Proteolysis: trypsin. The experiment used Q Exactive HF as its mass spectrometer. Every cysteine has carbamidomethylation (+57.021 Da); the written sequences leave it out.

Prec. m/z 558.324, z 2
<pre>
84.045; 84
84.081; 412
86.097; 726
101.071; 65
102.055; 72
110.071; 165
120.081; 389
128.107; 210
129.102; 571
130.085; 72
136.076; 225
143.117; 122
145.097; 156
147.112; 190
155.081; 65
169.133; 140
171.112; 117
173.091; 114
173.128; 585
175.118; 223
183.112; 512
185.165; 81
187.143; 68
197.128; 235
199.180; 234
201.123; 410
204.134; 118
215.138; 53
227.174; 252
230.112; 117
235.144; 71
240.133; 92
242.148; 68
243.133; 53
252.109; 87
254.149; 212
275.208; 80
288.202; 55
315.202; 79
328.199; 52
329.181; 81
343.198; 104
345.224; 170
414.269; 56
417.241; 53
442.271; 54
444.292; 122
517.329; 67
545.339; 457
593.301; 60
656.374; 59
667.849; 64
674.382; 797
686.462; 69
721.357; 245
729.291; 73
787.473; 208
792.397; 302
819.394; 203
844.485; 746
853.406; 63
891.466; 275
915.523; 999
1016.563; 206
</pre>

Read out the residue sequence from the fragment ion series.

Neutral mass 1114.633 Da (precursor m/z 558.324, 2+).

y series, C-terminal end first, starting from the mass of water plus a proton (19.018):
y1 175.118: +156.100 = R
y3 345.224: +170.106 = tentatively A + V, or G + L/I, order unknown
y4 444.292: +99.068 = V
y5 545.339: +101.047 = T
y6 674.382: +129.043 = E
y7 787.473: +113.091 = L/I
y8 844.485: +57.012 = G
y9 915.523: +71.038 = A
y10 1016.563: +101.040 = T
Gap from the last y ion to MH+: 99.08 = V

b ions: N-terminus first, starting mass one proton (1.007):
b2 201.123: +200.116 = tentatively L/I + S, or T + V, order unknown
b(n) 329.181: +128.058 = tentatively Q, or A + G, order unknown

These singly charged ions give only part of the sequence: VTAGLETV[gap 170.106]R. L stands for leucine or isoleucine, which have the same mass.

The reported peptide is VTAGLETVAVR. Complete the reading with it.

170.106: AV, 170.106 by calculation
The peptide's calculated mass is 1114.635 Da.

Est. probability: 99%
Fragment annotation: 915.523: y9 | 674.382: y6 | 844.485: y8 | 86.097: L/I immonium | 173.128: a2 | 183.112: b2-H2O | 545.339: y5 | 201.123: b2 | 175.118: y1 | 254.149: b3-H2O | 787.473: y7 | 1016.563: y10 | 345.224: y3 | 145.097: TA-CO internal | 143.117: GL-CO internal | 444.292: y4 | 230.112: TAG internal | 171.112: GL internal | 173.091: TA internal | 343.198: TAGL internal | 84.045: E-H2O immonium | 329.181: b4 | 102.055: E immonium | 242.148: AGL internal | 155.081: TA-H2O internal | 656.374: y6-H2O | 215.138: LE-CO internal | 243.133: LE internal | 328.199: y3-NH3
Further peaks fit a co-eluting peptide: LIVAGASAYPR, charge 2, m/z 559.32; its peaks: 227.174: b2 | 593.301: y5 | 721.357: y7 | 792.397: y8 | 891.466: y9